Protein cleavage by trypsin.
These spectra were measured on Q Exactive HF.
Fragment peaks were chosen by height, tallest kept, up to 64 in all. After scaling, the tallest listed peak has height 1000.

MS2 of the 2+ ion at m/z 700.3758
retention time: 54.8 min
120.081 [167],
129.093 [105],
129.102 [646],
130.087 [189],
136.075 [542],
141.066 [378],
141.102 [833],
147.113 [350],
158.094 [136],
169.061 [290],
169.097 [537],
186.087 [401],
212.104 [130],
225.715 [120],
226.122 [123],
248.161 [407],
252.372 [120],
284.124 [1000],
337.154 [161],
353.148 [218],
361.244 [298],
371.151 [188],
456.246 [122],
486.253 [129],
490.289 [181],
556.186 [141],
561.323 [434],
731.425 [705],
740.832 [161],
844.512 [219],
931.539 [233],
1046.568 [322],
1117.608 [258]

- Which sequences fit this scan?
  ANPADSLGLAELTK 0.99

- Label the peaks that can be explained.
  129.102  y1-H2O
130.087  y1-NH3
141.102  PA-CO internal
147.113  y1
158.094  a2
169.061  b2-NH3
169.097  PA internal
186.087  b2
212.104  NP internal
248.161  y2
284.124  PAD internal
337.154  b4-NH3
361.244  y3
490.289  y4
561.323  y5
731.425  y7
844.512  y8
931.539  y9
1046.568  y10
1117.608  y11

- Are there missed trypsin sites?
  No missed sites.

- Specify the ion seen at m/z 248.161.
  The peak at m/z 248.161 comes from y2, that is, the last 2 residues (TK), charge 1+.